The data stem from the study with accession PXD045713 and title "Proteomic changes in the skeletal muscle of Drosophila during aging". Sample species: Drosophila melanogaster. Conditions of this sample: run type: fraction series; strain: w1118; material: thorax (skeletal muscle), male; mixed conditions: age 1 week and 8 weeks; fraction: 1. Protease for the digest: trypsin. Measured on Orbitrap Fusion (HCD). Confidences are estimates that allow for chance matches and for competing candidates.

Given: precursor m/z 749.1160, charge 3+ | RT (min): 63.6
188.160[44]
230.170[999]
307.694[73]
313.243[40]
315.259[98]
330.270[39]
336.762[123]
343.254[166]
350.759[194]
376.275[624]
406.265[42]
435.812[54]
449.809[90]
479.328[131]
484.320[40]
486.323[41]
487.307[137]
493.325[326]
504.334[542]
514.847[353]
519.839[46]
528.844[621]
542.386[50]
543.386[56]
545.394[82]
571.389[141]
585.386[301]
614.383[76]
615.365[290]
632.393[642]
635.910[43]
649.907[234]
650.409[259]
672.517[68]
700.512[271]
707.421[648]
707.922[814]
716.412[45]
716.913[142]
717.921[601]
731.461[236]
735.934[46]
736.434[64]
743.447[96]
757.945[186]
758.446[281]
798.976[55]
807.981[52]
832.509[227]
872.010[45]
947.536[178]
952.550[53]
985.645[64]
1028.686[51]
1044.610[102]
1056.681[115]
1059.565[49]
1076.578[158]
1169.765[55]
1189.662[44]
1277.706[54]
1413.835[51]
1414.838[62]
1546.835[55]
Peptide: (tmt)-LK(tmt)PTSAIEDTVQQK(tmt), probability 0.99
PTMs: a TMT 6/10/11-plex tag on the N-terminus, a TMT 6/10/11-plex tag on K2 and a TMT 6/10/11-plex tag on K14; Chemical formula: C91[13C]12H176N21[15N]3O30; Mass error: -1.6 ppm; Matched intensity: 78%; Cleavages seen: 12 of 13; Taxon: Drosophila melanogaster; Precursor neutral mass: 2244.326 Da
Explained peaks:
230.170 cleaved tag
315.259 a1
343.254 b1
350.759 b2++
376.275 y1
449.809 b4++
484.320 b5-H2O++
486.323 y2-H2O
487.307 y2-NH3
493.325 b5++
504.334 y2
519.839 b6-H2O++
528.844 b6++
585.386 b7++
614.383 y3-H2O
615.365 y3-NH3
632.393 y3
649.907 b8++
650.409 b8++ M+1
672.517 a2
700.512 b2
707.421 b9++
707.922 b9++ M+1
731.461 y4
743.447 parent-NH3+++
757.945 b10++
758.446 b10++ M+1
832.509 y5
947.536 y6
985.645 b5
1028.686 a6
1056.681 b6
1076.578 y7
1169.765 b7
1189.662 y8
1413.835 b9
1414.838 b9 M+1